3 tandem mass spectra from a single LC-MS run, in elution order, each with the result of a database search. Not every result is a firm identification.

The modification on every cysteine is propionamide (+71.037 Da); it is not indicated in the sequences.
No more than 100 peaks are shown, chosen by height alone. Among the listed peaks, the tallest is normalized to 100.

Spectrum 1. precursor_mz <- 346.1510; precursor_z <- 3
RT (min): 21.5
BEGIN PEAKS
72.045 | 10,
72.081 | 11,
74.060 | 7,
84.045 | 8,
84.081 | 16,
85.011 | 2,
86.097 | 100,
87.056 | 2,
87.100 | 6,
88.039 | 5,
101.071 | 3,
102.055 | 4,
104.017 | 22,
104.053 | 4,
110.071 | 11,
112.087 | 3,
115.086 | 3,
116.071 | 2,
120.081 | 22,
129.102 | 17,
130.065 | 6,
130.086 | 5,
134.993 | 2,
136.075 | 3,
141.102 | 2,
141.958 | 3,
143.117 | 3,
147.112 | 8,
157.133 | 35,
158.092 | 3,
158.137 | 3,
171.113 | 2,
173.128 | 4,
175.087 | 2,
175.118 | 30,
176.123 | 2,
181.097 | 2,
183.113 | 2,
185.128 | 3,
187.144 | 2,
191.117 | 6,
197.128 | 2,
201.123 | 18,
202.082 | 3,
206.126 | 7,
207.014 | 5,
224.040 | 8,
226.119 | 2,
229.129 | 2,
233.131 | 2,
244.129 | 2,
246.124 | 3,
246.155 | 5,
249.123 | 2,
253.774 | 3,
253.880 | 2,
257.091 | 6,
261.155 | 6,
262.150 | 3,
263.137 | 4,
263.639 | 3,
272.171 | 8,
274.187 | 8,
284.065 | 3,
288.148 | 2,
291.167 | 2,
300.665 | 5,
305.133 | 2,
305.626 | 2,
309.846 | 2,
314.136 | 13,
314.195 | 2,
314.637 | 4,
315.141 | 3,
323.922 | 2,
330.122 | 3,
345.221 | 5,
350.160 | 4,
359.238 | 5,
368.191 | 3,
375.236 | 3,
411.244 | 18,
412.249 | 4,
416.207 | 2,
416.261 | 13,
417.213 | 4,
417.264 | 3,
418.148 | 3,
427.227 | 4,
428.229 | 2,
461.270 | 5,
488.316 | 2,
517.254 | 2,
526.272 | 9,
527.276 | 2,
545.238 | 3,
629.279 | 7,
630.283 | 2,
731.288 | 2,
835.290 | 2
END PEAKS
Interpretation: unidentified

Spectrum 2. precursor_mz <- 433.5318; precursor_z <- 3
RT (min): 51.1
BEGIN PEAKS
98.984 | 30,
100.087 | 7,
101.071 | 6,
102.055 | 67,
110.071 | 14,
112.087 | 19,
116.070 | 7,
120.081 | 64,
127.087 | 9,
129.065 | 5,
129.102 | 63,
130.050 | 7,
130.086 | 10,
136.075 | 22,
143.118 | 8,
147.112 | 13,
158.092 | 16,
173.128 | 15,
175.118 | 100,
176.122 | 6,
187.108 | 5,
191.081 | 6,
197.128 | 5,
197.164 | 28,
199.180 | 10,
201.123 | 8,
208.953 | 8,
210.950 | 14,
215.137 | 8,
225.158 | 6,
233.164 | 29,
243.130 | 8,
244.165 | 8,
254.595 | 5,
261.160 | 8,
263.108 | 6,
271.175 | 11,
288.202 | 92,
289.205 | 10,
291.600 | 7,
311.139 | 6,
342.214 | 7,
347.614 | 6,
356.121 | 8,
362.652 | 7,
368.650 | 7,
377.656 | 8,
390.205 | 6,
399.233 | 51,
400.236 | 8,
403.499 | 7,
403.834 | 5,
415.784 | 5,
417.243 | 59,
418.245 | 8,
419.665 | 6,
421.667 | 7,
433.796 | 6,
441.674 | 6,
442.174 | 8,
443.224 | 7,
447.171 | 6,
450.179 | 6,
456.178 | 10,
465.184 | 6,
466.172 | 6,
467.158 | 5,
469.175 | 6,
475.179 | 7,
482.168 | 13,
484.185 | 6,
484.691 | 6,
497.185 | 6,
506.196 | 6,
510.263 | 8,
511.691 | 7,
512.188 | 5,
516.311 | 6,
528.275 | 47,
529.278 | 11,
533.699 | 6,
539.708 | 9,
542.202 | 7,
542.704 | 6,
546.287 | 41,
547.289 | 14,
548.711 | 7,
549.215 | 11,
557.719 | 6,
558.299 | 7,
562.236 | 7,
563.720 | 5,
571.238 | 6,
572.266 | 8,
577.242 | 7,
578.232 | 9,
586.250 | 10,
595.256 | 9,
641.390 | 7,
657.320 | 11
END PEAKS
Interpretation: KIESLEEEIR + an iron(III) ion in place of three protons (+52.911 Da) (site open) (40%)
Matched peaks: 175.118 [y1] | 288.202 [y2] | 102.055 [imm. E] | 417.243 [y3] | 399.233 [y3-H2O] | 528.275 [y4-H2O] | 546.287 [y4] | 112.087 [imm. R-NH3] | 158.092 [y1-NH3] | 547.289 [y4 13C] | 271.175 [y2-NH3] | 529.278 [y4-H2O 13C] | 657.320 [y5-H2O] | 289.205 [y2 13C] | 400.236 [y3-H2O 13C] | 418.245 [y3 13C] | 506.196 [b8(2+)] | 225.158 [b2-NH3] | 176.122 [y1 13C] | 441.674 [b7(2+)] | 497.185 [b8-H2O(2+)]

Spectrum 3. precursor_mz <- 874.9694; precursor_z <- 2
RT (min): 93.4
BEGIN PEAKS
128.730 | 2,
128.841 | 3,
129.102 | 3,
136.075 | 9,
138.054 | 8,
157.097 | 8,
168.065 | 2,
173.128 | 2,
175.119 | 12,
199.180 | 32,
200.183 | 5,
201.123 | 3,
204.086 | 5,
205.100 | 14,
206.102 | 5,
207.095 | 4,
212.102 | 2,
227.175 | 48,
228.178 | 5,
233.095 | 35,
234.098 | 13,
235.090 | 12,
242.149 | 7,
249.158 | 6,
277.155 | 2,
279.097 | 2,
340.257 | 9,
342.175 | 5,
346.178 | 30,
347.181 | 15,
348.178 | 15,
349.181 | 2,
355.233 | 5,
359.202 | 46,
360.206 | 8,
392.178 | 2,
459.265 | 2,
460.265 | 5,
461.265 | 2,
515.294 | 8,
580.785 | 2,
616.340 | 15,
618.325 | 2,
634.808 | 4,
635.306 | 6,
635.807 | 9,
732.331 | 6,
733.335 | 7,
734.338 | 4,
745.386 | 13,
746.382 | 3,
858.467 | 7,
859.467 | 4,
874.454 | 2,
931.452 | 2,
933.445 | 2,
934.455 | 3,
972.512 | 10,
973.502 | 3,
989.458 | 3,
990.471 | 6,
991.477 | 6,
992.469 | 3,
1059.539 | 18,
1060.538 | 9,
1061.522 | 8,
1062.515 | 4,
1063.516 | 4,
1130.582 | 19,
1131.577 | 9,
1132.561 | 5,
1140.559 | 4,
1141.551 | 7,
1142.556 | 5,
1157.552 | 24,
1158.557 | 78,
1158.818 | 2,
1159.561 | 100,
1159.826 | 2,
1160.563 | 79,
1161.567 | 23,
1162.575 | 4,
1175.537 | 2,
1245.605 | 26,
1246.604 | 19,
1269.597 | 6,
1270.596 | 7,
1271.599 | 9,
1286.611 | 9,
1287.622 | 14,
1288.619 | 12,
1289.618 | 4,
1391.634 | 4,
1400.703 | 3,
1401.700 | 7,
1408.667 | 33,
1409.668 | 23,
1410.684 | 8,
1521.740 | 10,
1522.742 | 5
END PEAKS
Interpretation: LLIYDASNLETGVPSR selected as M+1 (90%)
Matched peaks: 227.175 [b2] | 359.202 [y3] | 1408.667 [y13] | 199.180 [a2] | 1245.605 [y12] | 1409.668 [y13 13C] | 1130.582 [y11] | 1246.604 [y12 13C] | 1059.539 [y10] | 616.340 [y6] | 745.386 [y7] | 175.119 [y1] | 972.512 [y9] | 1521.740 [y14] | 340.257 [b3] | 1060.538 [y10 13C] | 136.075 [imm. Y] | 1131.577 [y11 13C] | 360.206 [y3 13C] | 515.294 [y5] | 858.467 [y8] | 342.175 [y3-NH3] | 1522.742 [y14 13C] | 200.183 [a2 13C] | 228.178 [b2 13C] | 1391.634 [y13-NH3] | 859.467 [y8 13C] | 746.382 [y7 13C] | 392.178 [internal IYD]

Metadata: Biological source: Homo sapiens. Sample conditions: material: brain tissue, Brodmann area 39; extract: sarkosyl-insoluble fraction; clinical group: corticobasal degeneration. Protein cleavage by trypsin. Instrument: Q Exactive HF (fragmentation by HCD).